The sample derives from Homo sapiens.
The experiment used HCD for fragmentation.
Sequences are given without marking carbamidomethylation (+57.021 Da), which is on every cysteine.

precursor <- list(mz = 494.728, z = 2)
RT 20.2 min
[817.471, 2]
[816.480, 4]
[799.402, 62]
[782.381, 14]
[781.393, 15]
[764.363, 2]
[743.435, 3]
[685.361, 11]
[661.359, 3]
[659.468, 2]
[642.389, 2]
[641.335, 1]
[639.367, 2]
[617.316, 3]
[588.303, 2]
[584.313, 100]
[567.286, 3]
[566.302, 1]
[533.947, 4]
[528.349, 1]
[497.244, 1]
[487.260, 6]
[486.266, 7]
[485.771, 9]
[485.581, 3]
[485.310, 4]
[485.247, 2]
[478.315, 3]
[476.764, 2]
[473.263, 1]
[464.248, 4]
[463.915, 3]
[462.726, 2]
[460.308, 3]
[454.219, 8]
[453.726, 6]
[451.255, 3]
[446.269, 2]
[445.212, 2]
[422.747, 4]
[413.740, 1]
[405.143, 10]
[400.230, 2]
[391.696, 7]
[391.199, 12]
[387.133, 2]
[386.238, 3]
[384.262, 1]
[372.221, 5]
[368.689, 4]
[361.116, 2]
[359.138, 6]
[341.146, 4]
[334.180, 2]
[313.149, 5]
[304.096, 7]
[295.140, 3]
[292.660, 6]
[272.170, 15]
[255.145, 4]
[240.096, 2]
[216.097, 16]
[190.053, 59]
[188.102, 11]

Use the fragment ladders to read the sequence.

Precursor (2+) at m/z 494.728: neutral mass 987.441 Da.

y series, C-terminal end first, starting from the mass of water plus a proton (19.018):
y2 272.170: +253.152 = a gap consistent with P + R
y3 400.230: +128.060 = Q
y4 487.260: +87.030 = S
y5 584.313: +97.053 = P
y6 685.361: +101.048 = T
y7 799.402: +114.041 = N
How far from the last y ion to MH+? 189.05 = M(+15.99) with the terminal +42.01

From a start of one proton (1.007), the b ions read from the N-terminal end:
b1 190.053: +189.046 = M(+15.99) with the terminal +42.01
b2 304.096: +114.043 = N
b3 405.143: +101.047 = T

What the steps support is (+42.01)-M(+15.99)NTPSQ[gap 253.152]; they leave the rest open.

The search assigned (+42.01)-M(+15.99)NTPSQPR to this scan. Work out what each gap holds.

The gap of 253.152 is PR, calculated 253.154.
The whole peptide comes to 987.444 Da, against 987.441 measured.

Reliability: 99%
Fragment annotation: int. NT-CO at 188.102, b1+ at 190.053, int. NT at 216.097, b2-CH4SO+ at 240.096, y2-NH3+ at 255.145, y2+ at 272.170, y5++ at 292.660, int. NTP-H2O at 295.140, b2+ at 304.096, int. NTP at 313.149, y6-H2O++ at 334.180, b3-CH4SO+ at 341.146, b3-H2O+ at 387.133, y7-H2O++ at 391.199, y7-NH3++ at 391.696, y3+ at 400.230, b3+ at 405.143, prec-CH4SO++ at 462.726, y4+ at 487.260, y5-H2O+ at 566.302, y5-NH3+ at 567.286, y5+ at 584.313, y6+ at 685.361, y7-H2O+ at 781.393, y7-NH3+ at 782.381, y7+ at 799.402